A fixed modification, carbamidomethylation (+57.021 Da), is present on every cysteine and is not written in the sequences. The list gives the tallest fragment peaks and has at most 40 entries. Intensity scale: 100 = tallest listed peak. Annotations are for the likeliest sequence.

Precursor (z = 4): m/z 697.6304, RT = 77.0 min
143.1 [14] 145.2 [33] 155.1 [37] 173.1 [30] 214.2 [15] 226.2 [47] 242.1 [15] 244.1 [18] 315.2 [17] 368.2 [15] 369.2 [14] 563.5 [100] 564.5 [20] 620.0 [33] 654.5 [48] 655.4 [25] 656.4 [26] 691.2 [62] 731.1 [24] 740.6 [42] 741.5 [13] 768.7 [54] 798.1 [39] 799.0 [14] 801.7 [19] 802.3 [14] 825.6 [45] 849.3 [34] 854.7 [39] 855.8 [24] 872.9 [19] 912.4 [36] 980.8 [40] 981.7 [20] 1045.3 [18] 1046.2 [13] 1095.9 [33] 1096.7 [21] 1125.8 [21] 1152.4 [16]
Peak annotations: 656.4 y5; 1125.8 y10; 563.5 y10^2; 620.0 y11^2; 691.2 y13^2; 740.6 y14^2; 798.1 y15^2; 854.7 y16^2; 912.4 y17^2; 980.8 y18^2; 1045.3 y19^2; 1095.9 y20^2; 1152.4 y21^2; 768.7 y21^3; 801.7 y22^3; 173.1 b2; 244.1 b3; 315.2 b4; 155.1 b2-H2O; 226.2 b3-H2O; 368.2 b5-H2O; 145.2 a2; 654.5 y18^3 or b13^2; 731.1 b15-H2O^2 or y20^3
Best hit: ATAAAVLTEHDLDVAALPATVTVERPR
Match probability: 0.99
Modifications: none; Mass error: -0.1 ppm; Explained intensity: 73%; Bonds covered: 16 of 26; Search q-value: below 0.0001

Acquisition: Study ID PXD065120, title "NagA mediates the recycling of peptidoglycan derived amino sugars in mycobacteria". Sample: Mycolicibacterium smegmatis. Conditions of this sample: material: whole cells; medium: Middlebrook 7H9; time: mid-exponential phase (OD600 0.8); genotype: nagA deletion mutant. The digest was prepared with trypsin. Source instrument: Orbitrap Fusion. The fragment scans are low resolution (about ±0.5 m/z).